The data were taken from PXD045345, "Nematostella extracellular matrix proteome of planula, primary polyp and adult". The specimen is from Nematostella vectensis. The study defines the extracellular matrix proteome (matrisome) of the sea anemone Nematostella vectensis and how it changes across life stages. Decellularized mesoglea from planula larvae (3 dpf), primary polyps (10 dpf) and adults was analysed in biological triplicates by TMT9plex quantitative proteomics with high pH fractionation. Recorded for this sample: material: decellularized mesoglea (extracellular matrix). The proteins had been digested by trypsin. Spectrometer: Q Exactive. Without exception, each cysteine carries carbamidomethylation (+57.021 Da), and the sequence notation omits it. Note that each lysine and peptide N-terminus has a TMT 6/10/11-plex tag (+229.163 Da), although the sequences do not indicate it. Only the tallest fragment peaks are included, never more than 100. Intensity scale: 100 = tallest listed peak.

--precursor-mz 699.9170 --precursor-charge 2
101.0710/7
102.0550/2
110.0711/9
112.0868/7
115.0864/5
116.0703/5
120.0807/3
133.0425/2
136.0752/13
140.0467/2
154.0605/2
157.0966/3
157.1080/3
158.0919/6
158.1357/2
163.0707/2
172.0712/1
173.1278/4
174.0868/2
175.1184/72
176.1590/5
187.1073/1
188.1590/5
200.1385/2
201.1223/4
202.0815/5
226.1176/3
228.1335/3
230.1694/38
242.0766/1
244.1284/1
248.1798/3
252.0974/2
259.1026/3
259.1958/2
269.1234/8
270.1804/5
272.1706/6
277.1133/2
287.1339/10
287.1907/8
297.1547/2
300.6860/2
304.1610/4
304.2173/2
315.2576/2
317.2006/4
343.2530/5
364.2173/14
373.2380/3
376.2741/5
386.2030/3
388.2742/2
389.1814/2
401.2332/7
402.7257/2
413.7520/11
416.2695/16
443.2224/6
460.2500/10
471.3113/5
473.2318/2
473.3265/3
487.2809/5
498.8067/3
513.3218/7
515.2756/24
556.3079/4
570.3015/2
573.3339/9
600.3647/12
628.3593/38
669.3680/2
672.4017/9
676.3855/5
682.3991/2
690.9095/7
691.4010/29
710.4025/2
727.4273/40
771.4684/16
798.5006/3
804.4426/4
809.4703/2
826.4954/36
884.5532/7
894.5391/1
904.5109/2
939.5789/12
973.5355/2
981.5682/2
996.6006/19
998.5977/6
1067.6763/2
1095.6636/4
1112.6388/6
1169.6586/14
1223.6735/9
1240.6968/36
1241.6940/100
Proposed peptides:
1. GNNIVVLGVER	confident, 99%
Mass error: +0.1 ppm
Share of listed intensity explained: 56%
Bond coverage: 10 of 10
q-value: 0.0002
Species: Nematostella vectensis
Precursor neutral mass: 1397.819 Da
Order not shown by the fragments: none
Annotation: [(175.12, "y1"), (727.43, "b5"), (628.36, "b4"), (230.17, "tag ion"), (826.50, "b6"), (691.40, "precursor-17^2"), (515.28, "b3"), (996.60, "b8"), (771.47, "y7"), (600.36, "a4"), (939.58, "b7"), (287.13, "y2-17"), (460.25, "y4"), (672.40, "y6"), (573.33, "y5"), (287.19, "b1"), (690.91, "precursor-18^2"), (884.55, "y8"), (112.09, "R-17 immonium"), (401.23, "b2"), (1112.64, "y10"), (158.09, "y1-17"), (443.22, "y4-17"), (998.60, "y9"), (270.18, "int VLG"), (487.28, "a3"), (304.16, "y2"), (1095.66, "b9"), (556.31, "y5-17"), (798.50, "a6"), (373.24, "a2"), (228.13, "int NI"), (157.10, "int GV"), (157.11, "y1-18"), (386.20, "y3-17"), (259.20, "a1"), (981.57, "y9-17"), (809.47, "b6-17"), (710.40, "b5-17"), (102.06, "E immonium"), (1067.68, "a9"), (200.14, "int NI-28")]